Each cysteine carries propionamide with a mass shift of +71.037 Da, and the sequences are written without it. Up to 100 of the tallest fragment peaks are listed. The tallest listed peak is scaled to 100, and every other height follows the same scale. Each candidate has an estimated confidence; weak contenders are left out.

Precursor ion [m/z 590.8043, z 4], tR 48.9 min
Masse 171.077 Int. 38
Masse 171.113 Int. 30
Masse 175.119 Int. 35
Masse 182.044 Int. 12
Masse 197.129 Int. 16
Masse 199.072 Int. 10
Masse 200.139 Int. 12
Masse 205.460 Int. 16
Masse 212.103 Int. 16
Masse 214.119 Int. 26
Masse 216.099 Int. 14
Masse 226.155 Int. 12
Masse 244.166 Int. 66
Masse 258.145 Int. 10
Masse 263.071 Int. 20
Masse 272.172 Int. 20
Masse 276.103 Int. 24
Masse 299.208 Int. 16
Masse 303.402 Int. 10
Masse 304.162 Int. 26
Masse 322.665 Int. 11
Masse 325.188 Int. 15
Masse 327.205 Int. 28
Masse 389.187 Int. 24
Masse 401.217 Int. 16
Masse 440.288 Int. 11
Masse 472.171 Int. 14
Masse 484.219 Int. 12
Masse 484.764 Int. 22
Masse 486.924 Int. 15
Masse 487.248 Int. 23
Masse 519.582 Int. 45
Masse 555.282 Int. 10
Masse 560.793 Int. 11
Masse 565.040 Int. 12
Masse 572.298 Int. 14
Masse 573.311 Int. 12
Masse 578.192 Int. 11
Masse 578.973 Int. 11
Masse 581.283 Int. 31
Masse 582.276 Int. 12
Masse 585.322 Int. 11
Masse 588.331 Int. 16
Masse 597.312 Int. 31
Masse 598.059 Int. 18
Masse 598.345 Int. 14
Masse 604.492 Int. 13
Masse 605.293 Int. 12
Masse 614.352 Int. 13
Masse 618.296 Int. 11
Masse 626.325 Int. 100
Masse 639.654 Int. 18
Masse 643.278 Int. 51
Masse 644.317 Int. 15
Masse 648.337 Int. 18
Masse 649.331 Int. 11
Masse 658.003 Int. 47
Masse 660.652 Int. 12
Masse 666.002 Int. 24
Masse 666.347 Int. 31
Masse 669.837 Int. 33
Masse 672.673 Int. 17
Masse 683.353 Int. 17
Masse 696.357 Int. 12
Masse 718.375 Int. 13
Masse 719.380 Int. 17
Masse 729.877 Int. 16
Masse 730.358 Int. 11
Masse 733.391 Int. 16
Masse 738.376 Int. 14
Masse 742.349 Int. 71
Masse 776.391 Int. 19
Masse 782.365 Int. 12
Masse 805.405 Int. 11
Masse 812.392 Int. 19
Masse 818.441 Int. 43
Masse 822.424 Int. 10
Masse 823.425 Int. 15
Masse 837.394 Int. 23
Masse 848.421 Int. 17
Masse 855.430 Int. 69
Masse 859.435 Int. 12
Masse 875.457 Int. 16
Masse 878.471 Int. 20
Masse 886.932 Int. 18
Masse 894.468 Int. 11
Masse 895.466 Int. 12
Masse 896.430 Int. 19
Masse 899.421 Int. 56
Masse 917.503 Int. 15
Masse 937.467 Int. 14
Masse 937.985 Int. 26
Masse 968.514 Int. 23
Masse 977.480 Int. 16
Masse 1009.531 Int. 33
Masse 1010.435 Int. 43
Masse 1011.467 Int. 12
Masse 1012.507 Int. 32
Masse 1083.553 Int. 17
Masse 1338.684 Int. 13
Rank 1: M(+15.99)QLPSAAGLHPTGHQSKEELGR
Match probability: 99%
Could also be: none found
Modifications: oxidation on M1 | Calculated mass: 2359.1703 Da | Share of listed intensity explained: 18% | Cleavages seen: 12 of 21 | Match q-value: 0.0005 | Organism: Homo sapiens | Order not fixed by the main ion series: M1-Q2, G8-L9, P11-G13, H14-Q15, S16-E19, L20-G21
Peak labels:
175.119,y1
818.441,y7
1083.553,y9
1338.684,y12
669.837,y12 2+
738.376,y13 2+
823.425,y15 2+
894.468,y17 2+
937.985,y18 2+
658.003,y19 3+
276.103,b2
389.187,b3
644.317,b6
672.673,b19 3+
401.217,y7-NH3 2+
212.103,b2-CH4SO
325.188,b3-CH4SO

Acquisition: Species sampled: Homo sapiens. The digest was prepared with trypsin. Fragmentation: HCD; instrument: Q Exactive HF.